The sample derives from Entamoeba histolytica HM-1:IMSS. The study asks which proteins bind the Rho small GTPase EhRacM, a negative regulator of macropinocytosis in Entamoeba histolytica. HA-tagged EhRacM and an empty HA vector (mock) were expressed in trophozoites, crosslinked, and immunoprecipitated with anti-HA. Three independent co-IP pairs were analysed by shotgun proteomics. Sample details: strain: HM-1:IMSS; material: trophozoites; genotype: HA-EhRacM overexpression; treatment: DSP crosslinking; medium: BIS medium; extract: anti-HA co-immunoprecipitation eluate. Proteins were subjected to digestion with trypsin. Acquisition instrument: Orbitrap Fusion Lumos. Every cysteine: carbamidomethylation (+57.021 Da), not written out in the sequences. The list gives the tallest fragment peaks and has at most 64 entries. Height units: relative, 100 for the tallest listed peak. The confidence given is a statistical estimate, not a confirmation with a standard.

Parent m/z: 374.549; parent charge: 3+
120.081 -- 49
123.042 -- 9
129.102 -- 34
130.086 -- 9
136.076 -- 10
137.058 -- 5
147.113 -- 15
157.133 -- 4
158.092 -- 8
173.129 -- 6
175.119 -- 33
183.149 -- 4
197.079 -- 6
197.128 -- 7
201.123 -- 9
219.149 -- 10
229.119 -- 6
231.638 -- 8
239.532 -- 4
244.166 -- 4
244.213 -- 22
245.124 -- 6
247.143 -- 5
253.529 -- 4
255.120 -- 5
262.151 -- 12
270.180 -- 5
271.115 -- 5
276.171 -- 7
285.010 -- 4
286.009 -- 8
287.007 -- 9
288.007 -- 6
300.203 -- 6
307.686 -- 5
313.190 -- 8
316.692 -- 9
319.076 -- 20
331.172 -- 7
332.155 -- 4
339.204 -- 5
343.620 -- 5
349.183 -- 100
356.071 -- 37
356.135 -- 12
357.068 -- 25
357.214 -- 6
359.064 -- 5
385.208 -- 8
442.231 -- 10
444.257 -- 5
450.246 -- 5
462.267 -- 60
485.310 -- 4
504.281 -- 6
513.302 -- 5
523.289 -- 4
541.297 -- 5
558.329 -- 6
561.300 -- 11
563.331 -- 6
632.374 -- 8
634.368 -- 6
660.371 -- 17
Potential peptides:
#1 FKLDGVISSR (0.99)
Mods: none
Formula: C50H84N14O15
Calculated monoisotopic mass: 1120.6241 Da
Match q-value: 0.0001
Precursor neutral mass: 1120.625 Da
Order not fixed by the main ion series: F1-K2, L3-D4
Marked peaks: 349.183 [y3], 462.267 [y4], 120.081 [immonium F], 175.119 [y1], 660.371 [b6], 262.151 [y2], 561.300 [b5], 201.123 [int IS], 231.638 [y4++], 158.092 [y1-NH3], 385.208 [int LDGV], 632.374 [a6], 276.171 [b2], 331.172 [y3-H2O], 357.214 [int KLD], 229.119 [int LD], 245.124 [y2-NH3], 504.281 [b4], 173.129 [int IS-CO], 444.257 [y4-H2O], 270.180 [int GVI], 332.155 [y3-NH3]